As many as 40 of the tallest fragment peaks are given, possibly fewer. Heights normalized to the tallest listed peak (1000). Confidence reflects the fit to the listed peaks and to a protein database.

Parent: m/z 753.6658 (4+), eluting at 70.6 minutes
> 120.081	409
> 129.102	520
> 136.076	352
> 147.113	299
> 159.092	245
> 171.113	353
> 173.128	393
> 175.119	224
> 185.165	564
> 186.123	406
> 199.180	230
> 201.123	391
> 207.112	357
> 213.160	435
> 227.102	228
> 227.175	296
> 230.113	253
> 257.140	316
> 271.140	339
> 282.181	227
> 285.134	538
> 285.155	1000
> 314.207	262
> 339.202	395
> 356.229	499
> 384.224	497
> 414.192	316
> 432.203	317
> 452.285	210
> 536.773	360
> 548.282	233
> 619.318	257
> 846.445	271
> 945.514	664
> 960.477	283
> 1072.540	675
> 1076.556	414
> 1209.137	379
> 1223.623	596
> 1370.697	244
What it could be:
* LGNVLVTVLAIHFGKEFTPEVQASWQK (prob. 90%)
Elemental formula: C141H219N35O38
Backbone bonds with an ion: 8 of 26
Measured neutral mass: 3010.634 Da
Order taken from the database: L1-G2, L5-T18, P19-E20, V21-Q22, S24-Q26
Fragment annotation:
* 120.081 = immonium F
* 129.102 = y1-H2O
* 147.113 = y1
* 159.092 = immonium W
* 171.113 = b2
* 271.140 = internal GNV
* 285.155 = b3
* 314.207 = internal LVT
* 356.229 = a4
* 384.224 = b4
* 536.773 = y9²⁺
* 548.282 = y4
* 619.318 = y5
* 846.445 = y7
* 1072.540 = y9

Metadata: Species of origin: Homo sapiens. Sample details: clinical group: histologically normal; time: fetal; material: testis; extract: basic reversed-phase peptide fractionation; method: basic reversed-phase fractionation, LTQ Orbitrap Elite; fraction: 05. Fragmentation was done with HCD.